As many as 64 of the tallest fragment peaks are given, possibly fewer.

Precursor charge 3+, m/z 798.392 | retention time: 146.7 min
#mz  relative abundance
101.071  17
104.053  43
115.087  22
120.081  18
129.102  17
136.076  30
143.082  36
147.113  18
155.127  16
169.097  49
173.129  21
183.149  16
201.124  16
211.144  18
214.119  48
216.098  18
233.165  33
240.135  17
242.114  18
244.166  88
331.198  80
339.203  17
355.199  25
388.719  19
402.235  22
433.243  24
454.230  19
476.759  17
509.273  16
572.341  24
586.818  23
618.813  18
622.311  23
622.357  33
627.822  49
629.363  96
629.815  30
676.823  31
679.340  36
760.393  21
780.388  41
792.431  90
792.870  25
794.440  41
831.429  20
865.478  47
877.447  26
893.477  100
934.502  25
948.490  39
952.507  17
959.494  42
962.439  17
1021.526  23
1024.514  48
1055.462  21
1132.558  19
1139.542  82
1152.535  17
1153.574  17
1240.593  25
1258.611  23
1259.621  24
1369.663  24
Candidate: IPGSPAVTAASSNTDMTYGGLASPK 98%
PTMs: none | Chemical formula: C102H165N27O37S | Calculated mass: 2392.1580 Da | Bonds covered: 17 of 24 | Organism: Homo sapiens | Neutral mass: 2392.154 Da | Order taken from the database: I1-P2, G3-S4, P5-V7, T8-A9, S12-N13, G20-L21
Labelled peaks:
104.053: immonium M
115.087: internal AA-28
129.102: y1-18
136.076: immonium Y
143.082: internal AA
147.113: y1
169.097: internal PA
173.129: internal VT-28
183.149: a2
201.124: internal VT
211.144: b2
216.098: internal NT
242.114: internal PGS
244.166: y2
331.198: y3
355.199: b4
402.235: y4
509.273: internal PGSPAV
572.341: y6
622.357: b7
629.363: y7
792.431: y8
794.440: b9
865.478: b10
893.477: y9
934.502: b11-18
952.507: b11
1021.526: b12-18
1024.514: y10
1139.542: y11
1240.593: y12
1369.663: b15

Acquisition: organism=Homo sapiens. Recorded for this sample: material: cells; strain: 143B.TK- and its rho0 derivative (mixed); method: SILAC labelling, Q Exactive; silac mix: rho0 cells versus parental 143B.TK- cells. The protease here was trypsin. The experiment used HCD for fragmentation.